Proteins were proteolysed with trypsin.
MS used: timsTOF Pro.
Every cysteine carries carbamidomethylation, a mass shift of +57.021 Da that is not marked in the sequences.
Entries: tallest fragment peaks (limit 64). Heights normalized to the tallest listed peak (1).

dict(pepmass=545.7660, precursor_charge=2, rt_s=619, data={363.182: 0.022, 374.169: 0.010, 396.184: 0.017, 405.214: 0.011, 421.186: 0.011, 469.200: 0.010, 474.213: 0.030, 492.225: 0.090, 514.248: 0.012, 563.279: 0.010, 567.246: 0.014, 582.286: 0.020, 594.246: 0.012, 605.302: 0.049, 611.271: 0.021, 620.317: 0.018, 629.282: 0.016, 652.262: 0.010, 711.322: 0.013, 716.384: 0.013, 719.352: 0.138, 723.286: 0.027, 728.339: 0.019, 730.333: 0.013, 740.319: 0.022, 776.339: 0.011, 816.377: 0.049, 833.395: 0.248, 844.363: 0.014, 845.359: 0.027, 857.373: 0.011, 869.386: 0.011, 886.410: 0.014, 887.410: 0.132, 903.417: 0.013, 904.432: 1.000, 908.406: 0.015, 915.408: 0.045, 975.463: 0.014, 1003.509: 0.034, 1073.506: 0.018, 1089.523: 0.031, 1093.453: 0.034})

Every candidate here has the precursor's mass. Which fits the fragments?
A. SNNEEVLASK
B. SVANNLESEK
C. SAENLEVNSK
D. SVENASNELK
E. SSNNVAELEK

B

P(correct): 99%
Peak annotations: y3 at 363.182; b5-NH3 at 469.200; y4-H2O at 474.213; y4 at 492.225; b6-NH3 at 582.286; y5 at 605.302; b7-NH3 at 711.322; y6 at 719.352; b7 at 728.339; y7-NH3 at 816.377; y7 at 833.395; y8-H2O at 886.410; y8-NH3 at 887.410; y8 at 904.432; y9 at 1003.509